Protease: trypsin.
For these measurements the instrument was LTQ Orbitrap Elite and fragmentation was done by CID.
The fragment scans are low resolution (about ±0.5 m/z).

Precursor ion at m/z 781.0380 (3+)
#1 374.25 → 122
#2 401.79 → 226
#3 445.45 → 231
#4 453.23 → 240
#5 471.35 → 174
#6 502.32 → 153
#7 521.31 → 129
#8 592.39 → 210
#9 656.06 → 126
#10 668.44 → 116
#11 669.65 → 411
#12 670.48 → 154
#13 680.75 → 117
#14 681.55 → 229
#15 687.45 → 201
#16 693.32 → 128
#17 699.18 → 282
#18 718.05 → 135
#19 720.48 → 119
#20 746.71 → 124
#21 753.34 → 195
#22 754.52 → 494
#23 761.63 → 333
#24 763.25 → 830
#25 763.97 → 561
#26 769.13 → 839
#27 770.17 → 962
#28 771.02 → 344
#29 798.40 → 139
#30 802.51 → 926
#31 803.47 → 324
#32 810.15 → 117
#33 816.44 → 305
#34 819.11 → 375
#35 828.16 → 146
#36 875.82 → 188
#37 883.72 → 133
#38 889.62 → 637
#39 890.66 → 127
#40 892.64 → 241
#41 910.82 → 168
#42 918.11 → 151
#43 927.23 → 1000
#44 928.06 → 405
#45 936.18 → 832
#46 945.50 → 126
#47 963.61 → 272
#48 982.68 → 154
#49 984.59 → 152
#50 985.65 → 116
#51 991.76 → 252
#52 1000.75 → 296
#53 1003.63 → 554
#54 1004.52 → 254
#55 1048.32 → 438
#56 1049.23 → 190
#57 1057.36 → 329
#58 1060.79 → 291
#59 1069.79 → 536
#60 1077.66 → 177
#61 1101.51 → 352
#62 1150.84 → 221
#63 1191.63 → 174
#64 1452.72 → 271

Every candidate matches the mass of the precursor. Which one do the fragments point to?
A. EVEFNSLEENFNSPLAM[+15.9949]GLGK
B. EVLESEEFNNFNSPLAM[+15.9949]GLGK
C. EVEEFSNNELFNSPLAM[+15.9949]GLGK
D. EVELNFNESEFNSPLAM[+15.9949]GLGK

B (EVLESEEFNNFNSPLAM[+15.9949]GLGK).

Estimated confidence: very strong, 99%
Identified fragments: 802.51: y8, 936.18: y17(2+), 763.25: y14(2+), 889.62: y9, 1003.63: y10, 1069.79: b19(2+), 669.65: b11(2+), 819.11: b14(2+), 761.63: b13-18(2+), 1057.36: y19(2+), 803.47: y8 M+1, 816.44: b7, 1000.75: y18(2+), 1060.79: b19-18(2+), 963.61: b8, 1452.72: b12, 1004.52: y10 M+1, 892.64: y16(2+), 453.23: b4-18, 445.45: y9(2+), 401.79: y8(2+), 592.39: y6, 687.45: b6, 875.82: b15(2+), 1077.66: b9, 1191.63: b10, 471.35: b4, 502.32: y10(2+), 984.59: b17(2+), 828.16: y15(2+), 798.40: b7-18, 718.05: b12-18(2+), 521.31: y5, 890.66: y9 M+1, 945.50: b8-18, 374.25: y4, 810.15: b14-18(2+)